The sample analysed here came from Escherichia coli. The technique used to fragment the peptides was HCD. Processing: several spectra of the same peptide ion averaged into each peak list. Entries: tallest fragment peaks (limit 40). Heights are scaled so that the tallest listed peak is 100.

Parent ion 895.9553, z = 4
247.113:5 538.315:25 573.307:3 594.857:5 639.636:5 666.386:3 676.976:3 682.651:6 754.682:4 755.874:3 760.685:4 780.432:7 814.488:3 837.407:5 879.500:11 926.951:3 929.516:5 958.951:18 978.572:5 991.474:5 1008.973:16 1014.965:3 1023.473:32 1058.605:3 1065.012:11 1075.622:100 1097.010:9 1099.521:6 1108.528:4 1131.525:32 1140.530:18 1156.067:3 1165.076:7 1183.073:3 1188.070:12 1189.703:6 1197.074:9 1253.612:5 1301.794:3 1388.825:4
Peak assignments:
y_5+	666.386
y_6+ +N	780.432
y_7+ +V	879.500
y_8+ +V	978.572
y_9+ +P	1075.622
y_9++	538.315
y_10++ +L	594.857
y_11+ +L	1301.794
y_12+ +S	1388.825
b_2+ +VM[+15.9949]	247.113
b_14++	755.874
b_15++ +Y	837.407
b_17++ +NE	958.951
b_17+++	639.636
b_18++ +E	1023.473
b_18+++	682.651
b_19++ +F	1097.010
b_20++ +S	1140.530
b_20+++	760.685
b_21++ +L	1197.074
b_22++ +L	1253.612
y_9-NH3+	1058.605
b_18-NH3++	1014.965
b_20-H2O++	1131.525
b_21-H2O++	1188.070
int(PVVNY)	573.307
Ranked matches:
1. VM[+15.9949]VTSHLGRPTEGEYNEEFSLLPVVNYLKDK, probability 0.90
PTMs: oxidation on M2; Chemical formula: C160H250N40O51S; Monoisotopic mass: 3579.7919 Da; Matched intensity: 81%; Organism: Escherichia coli